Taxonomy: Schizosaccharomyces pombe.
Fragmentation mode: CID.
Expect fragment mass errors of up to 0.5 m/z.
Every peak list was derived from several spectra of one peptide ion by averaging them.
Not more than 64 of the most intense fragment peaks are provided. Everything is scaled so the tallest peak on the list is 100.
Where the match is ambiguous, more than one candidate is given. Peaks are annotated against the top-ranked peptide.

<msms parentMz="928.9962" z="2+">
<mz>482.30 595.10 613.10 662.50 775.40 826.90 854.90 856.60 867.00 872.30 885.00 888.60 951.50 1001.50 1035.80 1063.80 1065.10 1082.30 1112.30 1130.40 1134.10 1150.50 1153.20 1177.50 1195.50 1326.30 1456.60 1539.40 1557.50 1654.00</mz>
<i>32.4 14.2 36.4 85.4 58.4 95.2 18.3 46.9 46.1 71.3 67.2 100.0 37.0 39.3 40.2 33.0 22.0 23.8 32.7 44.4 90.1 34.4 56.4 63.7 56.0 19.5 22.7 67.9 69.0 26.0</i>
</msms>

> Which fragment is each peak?
y(6) at 662.50, y(7) at 775.40, y(8) at 888.60, y(9) at 1001.50, y(10) at 1130.40, y(13) at 1456.60, y(14) at 1557.50, b(6) at 613.10, b(8) at 856.60, b(10) at 1082.30, b(11) at 1195.50, b(15) at 1654.00, b(5)-H2O at 482.30, b(6)-H2O at 595.10, b(9)-H2O at 951.50

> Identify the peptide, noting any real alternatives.
DALTVLNELLIDDIDGK (secure)

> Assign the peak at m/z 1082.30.
The m/z 1082.30 peak is b(10), meaning the first 10 residues (DALTVLNELL), charge 1+.